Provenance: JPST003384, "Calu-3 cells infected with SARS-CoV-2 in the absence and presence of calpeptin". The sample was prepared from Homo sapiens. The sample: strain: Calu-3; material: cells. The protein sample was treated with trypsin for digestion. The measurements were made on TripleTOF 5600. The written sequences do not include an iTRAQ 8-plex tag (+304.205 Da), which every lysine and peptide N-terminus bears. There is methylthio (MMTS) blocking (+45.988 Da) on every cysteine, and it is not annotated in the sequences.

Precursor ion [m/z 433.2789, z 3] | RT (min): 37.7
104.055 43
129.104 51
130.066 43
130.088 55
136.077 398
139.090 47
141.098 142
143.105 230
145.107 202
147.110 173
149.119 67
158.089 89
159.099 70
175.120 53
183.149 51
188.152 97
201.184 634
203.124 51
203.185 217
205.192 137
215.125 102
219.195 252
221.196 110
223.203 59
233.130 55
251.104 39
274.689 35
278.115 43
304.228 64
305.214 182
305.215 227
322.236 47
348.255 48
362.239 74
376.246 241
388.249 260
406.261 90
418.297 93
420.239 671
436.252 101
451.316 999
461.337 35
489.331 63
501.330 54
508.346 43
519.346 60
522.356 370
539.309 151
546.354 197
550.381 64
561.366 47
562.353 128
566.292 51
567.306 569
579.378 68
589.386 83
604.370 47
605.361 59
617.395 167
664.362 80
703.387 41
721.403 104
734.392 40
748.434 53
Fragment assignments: 451.316 (y1) | 550.381 (y2) | 376.246 (b1) | 489.331 (b2) | 546.354 (b3) | 617.395 (b4) | 748.434 (b5) | 348.255 (a1) | 461.337 (a2) | 104.055 (imm. M) | 305.214 (whole tag)
Top candidate: ALGAMVK
Confidence in the match: 90%
PTMs: only the fixed ones; Molecular formula: C44[13C]14H104N14[15N]2O14S; Precursor mass error: +7.7 ppm; Explained intensity: 23%; Bonds covered: 6 of 6; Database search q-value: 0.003; Protein match: Stalled ribosome sensor GCN1 (GCN1, Q92616); Location: 1680-1686; Neutral mass: 1296.815 Da